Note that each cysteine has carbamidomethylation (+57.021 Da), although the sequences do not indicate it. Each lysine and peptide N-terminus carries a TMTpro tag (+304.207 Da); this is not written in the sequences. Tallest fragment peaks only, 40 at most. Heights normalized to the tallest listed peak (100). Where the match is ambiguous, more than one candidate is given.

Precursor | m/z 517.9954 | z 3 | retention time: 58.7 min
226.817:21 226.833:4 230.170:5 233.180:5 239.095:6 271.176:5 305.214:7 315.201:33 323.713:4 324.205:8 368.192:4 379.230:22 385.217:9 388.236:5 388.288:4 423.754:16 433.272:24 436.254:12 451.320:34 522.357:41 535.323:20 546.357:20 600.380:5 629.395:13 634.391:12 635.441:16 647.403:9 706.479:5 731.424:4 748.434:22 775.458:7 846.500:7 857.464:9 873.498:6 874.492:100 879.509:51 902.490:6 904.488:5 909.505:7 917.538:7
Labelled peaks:
522.357: y2
451.320: y1
433.272: b1
546.357: b2
635.441: y3
629.395: b3-18
647.403: b3
305.214: whole tag
917.538: b6
775.458: b4
846.500: b5
706.479: y4
Potential peptides:
1. QLTQAALAK | secure, 99%
PTMs: only the fixed ones
Calculated monoisotopic mass: 1550.9641 Da
Mass error: +0.2 ppm
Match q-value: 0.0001
Protein: Putative DNA-binding protein (Bd2408, Q6MKI2)
Measured neutral mass: 1550.964 Da

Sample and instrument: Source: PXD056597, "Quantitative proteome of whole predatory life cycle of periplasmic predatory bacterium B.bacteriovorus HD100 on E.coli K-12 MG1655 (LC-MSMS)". Sampled organism(s): Bdellovibrio bacteriovorus HD100. Conditions of this sample: strain: HD100 and K-12 MG1655; material: cell pellet; genotype: wild type; medium: Ca/HEPES buffer. Protein digestion was performed with trypsin. The mass spectrometer used for acquisition was Orbitrap Fusion Lumos.